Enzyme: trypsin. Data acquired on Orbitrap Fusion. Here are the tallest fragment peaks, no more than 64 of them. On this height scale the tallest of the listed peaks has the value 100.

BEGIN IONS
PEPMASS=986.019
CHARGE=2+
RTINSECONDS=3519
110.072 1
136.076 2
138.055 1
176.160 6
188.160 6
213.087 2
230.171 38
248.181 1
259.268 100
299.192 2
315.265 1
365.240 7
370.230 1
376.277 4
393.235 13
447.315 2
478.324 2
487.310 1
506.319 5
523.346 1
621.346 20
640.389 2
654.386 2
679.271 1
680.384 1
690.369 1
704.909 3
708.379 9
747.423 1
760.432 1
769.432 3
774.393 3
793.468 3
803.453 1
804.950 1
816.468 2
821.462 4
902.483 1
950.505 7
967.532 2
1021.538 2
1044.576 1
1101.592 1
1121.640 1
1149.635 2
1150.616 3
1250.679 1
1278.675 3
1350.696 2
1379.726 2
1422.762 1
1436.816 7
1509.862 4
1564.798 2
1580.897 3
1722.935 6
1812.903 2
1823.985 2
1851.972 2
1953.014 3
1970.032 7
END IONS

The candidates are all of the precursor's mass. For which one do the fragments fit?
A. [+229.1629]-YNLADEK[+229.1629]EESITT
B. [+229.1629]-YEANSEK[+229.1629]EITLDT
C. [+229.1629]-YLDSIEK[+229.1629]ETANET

Best fit: C
Matched b and y fragment ions: 2 for A, 2 for B and 14 for C.

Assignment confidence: confident
Marked peaks: Y immonium 136.076; intact tag 230.171; a1+ 365.240; b1+ 393.235; a2+ 478.324; b2+ 506.319; b3+ 621.346; b7++ 654.386; a4+ 680.384; b4-H2O+ 690.369; b4+ 708.379; b9-H2O++ 760.432; b9++ 769.432; a5+ 793.468; b5-H2O+ 803.453; b10++ 804.950; b5+ 821.462; b6+ 950.505; y7+ 1021.538; y10+ 1350.696; b8+ 1436.816; b11+ 1722.935; a12+ 1823.985; b12+ 1851.972